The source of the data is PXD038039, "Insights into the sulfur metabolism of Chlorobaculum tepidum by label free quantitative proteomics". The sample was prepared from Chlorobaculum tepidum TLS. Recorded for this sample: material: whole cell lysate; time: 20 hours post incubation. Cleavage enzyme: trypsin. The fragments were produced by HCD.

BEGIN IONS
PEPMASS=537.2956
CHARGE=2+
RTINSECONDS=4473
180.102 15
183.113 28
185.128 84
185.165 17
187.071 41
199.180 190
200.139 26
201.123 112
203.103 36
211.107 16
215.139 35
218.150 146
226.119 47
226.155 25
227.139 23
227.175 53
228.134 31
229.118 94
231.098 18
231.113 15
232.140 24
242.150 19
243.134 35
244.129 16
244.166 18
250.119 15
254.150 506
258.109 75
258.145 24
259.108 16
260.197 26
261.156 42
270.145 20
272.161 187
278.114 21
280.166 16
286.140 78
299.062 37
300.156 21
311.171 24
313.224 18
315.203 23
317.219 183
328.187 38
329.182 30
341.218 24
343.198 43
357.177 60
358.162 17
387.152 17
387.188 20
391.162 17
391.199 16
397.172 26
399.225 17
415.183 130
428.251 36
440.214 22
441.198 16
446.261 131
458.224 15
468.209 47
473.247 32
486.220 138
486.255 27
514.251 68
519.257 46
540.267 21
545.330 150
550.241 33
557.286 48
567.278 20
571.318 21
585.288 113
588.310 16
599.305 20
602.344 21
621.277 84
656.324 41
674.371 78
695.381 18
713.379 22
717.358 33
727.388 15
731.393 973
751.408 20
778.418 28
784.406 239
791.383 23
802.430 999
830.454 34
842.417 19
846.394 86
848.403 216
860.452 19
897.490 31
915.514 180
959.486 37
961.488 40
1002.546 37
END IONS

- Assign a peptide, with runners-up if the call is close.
  ASLAGEVEVAK
Confidence: very strong
Runners-up: n/a

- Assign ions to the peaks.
  m/z 185.128: internal LA
m/z 187.071: internal GE
m/z 200.139: y2-H2O
m/z 201.123: y2-NH3
m/z 211.107: internal EV-H2O
m/z 218.150: y2
m/z 229.118: internal EV
m/z 242.150: internal LAG
m/z 244.166: a3
m/z 254.150: b3-H2O
m/z 258.109: internal AGE
m/z 272.161: b3
m/z 286.140: internal GEV
m/z 300.156: internal EVA
m/z 315.203: a4
m/z 317.219: y3
m/z 328.187: internal VEV
m/z 329.182: internal SLAG
m/z 343.198: b4
m/z 357.177: internal AGEV
m/z 358.162: internal EVE
m/z 399.225: internal VEVA
m/z 415.183: internal GEVE
m/z 428.251: y4-H2O
m/z 446.261: y4
m/z 545.330: y5
m/z 674.371: y6
m/z 713.379: y7-H2O
m/z 731.393: y7
m/z 802.430: y8
m/z 915.514: y9
m/z 1002.546: y10
Apparently also in the isolation window: ILGGIANM[Oxidation]NR, charge 2, m/z 537.79; its peaks: b2 227.175, b4 341.218, y4 550.241, y5 621.277, y7 791.383, y8 848.403, y9 961.488